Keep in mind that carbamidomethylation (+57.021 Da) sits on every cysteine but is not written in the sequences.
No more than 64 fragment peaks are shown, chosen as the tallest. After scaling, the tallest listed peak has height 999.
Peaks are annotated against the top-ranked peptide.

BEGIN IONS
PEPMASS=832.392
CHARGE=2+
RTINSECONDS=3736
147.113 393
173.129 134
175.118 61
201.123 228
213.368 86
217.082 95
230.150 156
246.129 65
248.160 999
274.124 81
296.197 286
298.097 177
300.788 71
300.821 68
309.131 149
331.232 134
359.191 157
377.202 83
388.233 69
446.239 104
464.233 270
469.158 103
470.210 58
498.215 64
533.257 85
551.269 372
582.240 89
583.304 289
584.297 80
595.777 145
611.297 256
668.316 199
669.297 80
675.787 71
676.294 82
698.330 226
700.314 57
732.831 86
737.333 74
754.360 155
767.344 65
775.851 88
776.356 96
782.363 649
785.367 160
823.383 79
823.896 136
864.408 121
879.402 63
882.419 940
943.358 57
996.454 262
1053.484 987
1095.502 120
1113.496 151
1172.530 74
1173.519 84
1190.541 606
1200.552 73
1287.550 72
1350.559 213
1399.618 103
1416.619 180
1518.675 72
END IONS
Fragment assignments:
147.11: y1 +K
248.16: y2 +T
377.20: y3 +E
464.23: y4 +S
551.27: y5 +S
698.33: y6 +F
785.37: y7 +S
882.42: y8 +P
996.45: y9 +N
1053.48: y10 +G
1190.54: y11 +H
595.78: y11^2+
1350.56: y12 +C
675.79: y12^2+
775.85: y14^2+ +SL
201.12: b2 +IS
611.30: b5 +LCH
668.32: b6 +G
782.36: b7 +N
879.40: b8 +P
1113.50: b10 +SF
1200.55: b11 +S
1416.62: b13 +SE
230.15: y2-H2O
359.19: y3-H2O
533.26: y5-H2O
767.34: y7-H2O
864.41: y8-H2O
1172.53: y11-H2O
1173.52: y11-NH3
296.20: b3-H2O
1095.50: b10-H2O
1399.62: b13-NH3
700.31: b13-NH3^2+
173.13: a2
583.30: a5
754.36: a7
823.38: p-H2O^2+
217.08: int(SE)
246.13: int(LC-CO)
274.12: int(LC)
298.10: int(CH)
309.13: int(HGN)
469.16: int(CHGN)
498.22: int(SLCH)
676.29: y12^2+ 13C
776.36: y14^2+ 13C
ID: ISLCHGNPSFSSETK (confidence 0.99)
Modified residues: only the fixed ones
Molecular formula: C70H110N20O25S
Theoretical neutral mass: 1662.7672 Da
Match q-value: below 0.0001
Protein match: Murinoglobulin-1 (Mug1, Q03626)
Location: 266-280
Taxon: Rattus norvegicus
Order not shown by the fragments: none

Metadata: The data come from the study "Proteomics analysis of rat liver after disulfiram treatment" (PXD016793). Source organism: Rattus norvegicus. Proteins were subjected to digestion with trypsin. Data were collected with HCD fragmentation on Q Exactive.